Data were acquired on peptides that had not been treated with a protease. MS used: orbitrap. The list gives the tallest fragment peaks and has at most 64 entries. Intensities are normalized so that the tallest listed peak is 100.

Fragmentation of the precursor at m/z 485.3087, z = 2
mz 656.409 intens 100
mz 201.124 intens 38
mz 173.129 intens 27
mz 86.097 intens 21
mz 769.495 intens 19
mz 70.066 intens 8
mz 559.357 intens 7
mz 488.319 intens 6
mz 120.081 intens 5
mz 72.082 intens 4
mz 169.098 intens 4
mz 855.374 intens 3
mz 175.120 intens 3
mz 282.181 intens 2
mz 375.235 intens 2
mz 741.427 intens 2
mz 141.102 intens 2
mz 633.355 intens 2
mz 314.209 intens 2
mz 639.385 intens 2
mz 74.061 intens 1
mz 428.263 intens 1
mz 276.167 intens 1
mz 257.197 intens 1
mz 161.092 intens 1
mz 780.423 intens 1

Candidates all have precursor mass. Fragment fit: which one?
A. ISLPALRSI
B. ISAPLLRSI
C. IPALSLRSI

Selected: A, ISLPALRSI. The b and y ion matches total 7 for A, 4 for B and 3 for C.

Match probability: 0.99
Peaks accounted for: 375.235: y3, 488.319: y4, 559.357: y5, 656.409: y6, 769.495: y7, 201.124: b2, 314.209: b3, 639.385: y6-NH3, 173.129: a2, 141.102: int. PA-CO, 169.098: int. PA, 282.181: int. LPA, 428.263: int. ALRS, 70.066: imm(P), 86.097: imm(L/I)